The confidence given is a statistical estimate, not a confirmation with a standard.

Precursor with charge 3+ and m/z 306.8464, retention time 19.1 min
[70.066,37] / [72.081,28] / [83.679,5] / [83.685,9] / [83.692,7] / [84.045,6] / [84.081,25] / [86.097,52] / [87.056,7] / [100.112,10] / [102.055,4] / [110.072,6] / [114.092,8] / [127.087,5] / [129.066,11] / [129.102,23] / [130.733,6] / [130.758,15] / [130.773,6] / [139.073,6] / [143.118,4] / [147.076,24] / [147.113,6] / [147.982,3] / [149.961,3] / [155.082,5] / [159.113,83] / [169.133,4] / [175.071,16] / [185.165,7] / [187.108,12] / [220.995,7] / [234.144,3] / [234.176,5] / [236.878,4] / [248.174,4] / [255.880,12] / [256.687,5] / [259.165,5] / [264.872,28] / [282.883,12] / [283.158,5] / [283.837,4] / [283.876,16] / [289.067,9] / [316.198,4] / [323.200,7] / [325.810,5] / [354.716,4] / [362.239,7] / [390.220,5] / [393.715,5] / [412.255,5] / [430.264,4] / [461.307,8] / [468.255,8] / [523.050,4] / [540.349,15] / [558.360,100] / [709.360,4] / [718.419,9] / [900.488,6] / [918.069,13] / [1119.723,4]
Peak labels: 558.360 (y5), 159.113 (a2), 70.066 (imm P), 72.081 (imm V), 84.081 (imm K-NH3), 129.102 (y1-H2O), 540.349 (y5-H2O), 187.108 (b2), 461.307 (y4), 323.200 (y6++), 362.239 (y3), 147.113 (y1), 412.255 (internal-SPVK), 234.144 (y2)
Rank 1: SVSSPVKSK
Confidence: very high
Modifications: none; Theoretical neutral mass: 917.5182 Da; Cleavages seen: 7 of 8; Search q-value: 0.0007; Source protein: MAX gene-associated protein (MGA, Q8IWI9); Position in protein: 53-61; Taxon: Homo sapiens

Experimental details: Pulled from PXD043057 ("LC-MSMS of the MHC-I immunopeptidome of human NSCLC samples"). This one is from Homo sapiens. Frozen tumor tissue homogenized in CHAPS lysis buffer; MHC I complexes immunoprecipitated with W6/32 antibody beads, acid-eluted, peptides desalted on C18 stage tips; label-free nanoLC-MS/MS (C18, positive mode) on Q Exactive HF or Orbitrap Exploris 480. The sample: material: lung tumor tissue; clinical group: non-small cell lung carcinoma; extract: MHC class I immunoprecipitation (W6/32), eluted peptides. Protease treatment was omitted before the peptides were measured.